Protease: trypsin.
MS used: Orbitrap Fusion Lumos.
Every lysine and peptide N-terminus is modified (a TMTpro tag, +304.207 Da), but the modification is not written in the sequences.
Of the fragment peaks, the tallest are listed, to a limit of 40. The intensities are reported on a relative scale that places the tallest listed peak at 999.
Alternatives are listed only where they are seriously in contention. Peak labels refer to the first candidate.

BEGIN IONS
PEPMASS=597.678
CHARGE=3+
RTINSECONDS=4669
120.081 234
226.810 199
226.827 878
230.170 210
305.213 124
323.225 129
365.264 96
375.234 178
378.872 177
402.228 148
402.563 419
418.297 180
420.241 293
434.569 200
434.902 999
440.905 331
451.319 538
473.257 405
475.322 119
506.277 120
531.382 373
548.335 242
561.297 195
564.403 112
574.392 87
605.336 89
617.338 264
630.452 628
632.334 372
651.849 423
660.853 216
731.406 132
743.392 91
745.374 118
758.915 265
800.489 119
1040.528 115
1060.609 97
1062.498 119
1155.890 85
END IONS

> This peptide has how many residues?
It contains 14 residues.

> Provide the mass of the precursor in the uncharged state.
1790.012 Da, which is the difference m/z − 1.00728 multiplied by 3.

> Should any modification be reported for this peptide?
No, nothing to report.

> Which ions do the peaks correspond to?
y3 (375.234) | y5 (561.297) | y6 (632.334) | y7 (731.406) | y10 (1062.498) | b1 (418.297) | b2 (531.382) | b3 (630.452) | b7 (1060.609) | intact tag (305.213)

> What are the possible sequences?
IIVVSDEVAADTVR [almost certain]

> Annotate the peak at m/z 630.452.
The ion at m/z 630.452 is b3, corresponding to the first 3 residues (IIV), charge 1+.

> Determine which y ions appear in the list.
y3, y5, y6, y7 and y10.

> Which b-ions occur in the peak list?
b1, b2, b3 and b7.